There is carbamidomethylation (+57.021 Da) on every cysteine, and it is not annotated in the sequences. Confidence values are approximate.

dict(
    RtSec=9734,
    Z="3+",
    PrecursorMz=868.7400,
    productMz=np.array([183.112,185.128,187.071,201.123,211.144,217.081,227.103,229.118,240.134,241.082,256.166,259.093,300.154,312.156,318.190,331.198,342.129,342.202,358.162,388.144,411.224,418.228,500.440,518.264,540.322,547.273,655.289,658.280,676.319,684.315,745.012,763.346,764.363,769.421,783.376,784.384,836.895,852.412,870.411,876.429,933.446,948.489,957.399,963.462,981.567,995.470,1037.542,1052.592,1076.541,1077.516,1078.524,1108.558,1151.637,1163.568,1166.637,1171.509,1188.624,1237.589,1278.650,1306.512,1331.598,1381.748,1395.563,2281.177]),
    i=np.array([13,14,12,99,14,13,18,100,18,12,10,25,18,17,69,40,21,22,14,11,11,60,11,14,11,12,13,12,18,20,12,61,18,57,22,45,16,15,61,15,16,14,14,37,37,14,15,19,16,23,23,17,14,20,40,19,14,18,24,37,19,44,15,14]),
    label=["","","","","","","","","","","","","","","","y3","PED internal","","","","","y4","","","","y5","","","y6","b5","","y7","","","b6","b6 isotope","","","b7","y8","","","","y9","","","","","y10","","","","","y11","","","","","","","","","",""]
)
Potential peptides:
  DRWPEVSPEDTQSLSLSEESPSK at M+1 (85%)
  DRWPEVSPEDTQ(deam)SLSLSEESPSK (5%)
A deamidated peptide is hard to tell from a heavier isotope of the unmodified one.
PTMs: none
Formula: C110H171N29O44
Matched intensity: 28%
Backbone bonds with an ion: 12 of 22
Source protein: Microtubule-associated protein 1A (MAP1A, P78559)
Location: 1184-1206
Organism: Homo sapiens
Stretches of unproven order: D1-E5, P8-Q12, P21-K23

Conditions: The sample was taken from Homo sapiens. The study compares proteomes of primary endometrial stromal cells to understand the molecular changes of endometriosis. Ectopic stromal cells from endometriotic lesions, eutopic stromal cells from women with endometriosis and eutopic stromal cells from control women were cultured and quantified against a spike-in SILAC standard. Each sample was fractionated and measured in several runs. Sample conditions: material: eutopic endometrial stromal cells; clinical group: control (no endometriosis); method: SILAC spike-in standard, Q Exactive LC-MS/MS. Digest: trypsin. The experiment used HCD for fragmentation.